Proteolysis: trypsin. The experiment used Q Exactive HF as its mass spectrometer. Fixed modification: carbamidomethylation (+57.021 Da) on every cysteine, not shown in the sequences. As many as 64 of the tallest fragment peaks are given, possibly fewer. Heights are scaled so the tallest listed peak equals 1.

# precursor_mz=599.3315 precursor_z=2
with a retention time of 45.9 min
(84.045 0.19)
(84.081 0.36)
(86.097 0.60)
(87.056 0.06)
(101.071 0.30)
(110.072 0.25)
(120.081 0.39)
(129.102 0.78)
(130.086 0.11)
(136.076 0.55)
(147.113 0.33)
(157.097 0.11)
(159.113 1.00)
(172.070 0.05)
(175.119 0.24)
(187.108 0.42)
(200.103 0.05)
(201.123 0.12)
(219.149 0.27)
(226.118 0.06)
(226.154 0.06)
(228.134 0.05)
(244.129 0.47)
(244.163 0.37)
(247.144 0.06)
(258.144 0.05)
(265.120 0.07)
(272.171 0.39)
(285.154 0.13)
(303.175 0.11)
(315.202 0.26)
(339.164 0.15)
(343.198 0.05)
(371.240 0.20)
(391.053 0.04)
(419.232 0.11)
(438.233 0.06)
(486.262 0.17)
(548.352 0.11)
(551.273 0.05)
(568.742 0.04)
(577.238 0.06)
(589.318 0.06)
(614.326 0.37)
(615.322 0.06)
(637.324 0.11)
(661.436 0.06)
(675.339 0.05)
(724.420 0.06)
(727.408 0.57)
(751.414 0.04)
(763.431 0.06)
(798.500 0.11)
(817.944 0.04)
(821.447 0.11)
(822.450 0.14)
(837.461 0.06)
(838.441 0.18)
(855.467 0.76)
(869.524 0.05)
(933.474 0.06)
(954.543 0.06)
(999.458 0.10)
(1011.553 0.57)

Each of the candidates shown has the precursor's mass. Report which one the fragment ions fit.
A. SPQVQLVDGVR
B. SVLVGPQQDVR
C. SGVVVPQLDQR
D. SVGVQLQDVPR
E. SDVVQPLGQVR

The answer is SVGVQLQDVPR, option D. Matched b and y fragment ions: 1 for A, 3 for B, 6 for C, 12 for D and 1 for E.

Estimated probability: 99%
Annotation:
175.119 y1
272.171 y2
371.240 y3
486.262 y4
614.326 y5
727.408 y6
855.467 y7
954.543 y8
1011.553 y9
187.108 b2
244.129 b3
343.198 b4
837.461 y7-H2O
838.441 y7-NH3
419.232 y7-H2O^2
226.118 b3-H2O
159.113 a2
315.202 a4
129.102 int VG-CO
157.097 int VG
228.134 int VQ
285.154 int GVQ
84.045 imm Q-NH3
86.097 imm L/I
101.071 imm Q